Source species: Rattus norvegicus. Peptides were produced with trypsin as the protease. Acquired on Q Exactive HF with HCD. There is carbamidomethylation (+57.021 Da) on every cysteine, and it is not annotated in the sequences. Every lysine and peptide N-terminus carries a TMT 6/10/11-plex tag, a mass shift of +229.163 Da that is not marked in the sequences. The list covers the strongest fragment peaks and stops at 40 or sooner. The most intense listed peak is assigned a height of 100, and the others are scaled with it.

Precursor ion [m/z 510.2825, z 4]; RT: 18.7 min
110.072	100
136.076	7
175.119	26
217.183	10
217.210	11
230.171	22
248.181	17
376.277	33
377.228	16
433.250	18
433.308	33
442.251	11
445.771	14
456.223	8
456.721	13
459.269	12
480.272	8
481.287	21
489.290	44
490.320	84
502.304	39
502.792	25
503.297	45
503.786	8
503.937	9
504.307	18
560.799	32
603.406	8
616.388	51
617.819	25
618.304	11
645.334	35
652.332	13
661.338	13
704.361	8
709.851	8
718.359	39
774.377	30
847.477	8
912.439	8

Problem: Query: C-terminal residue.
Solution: The residue is lysine (K).

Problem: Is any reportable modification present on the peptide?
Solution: No modification to report.

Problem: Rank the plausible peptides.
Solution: DSTKDDNSNLGGK [0.99]

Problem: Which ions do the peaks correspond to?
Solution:
ion	m/z
cleaved tag	230.171
y1	376.277
b4^2+	445.771
y3	490.320
b6^2+	560.799
y4	603.406
b7^2+	617.819
b8-H2O^2+	652.332
b8^2+	661.338
b9-NH3^2+	709.851
b9^2+	718.359
Probable second peptide in the scan: SSVLHEGEGNIR, charge 3, m/z 509.61; its peaks: y1 175.119, y4 459.269, b4 616.388, y6 645.334, y7 774.377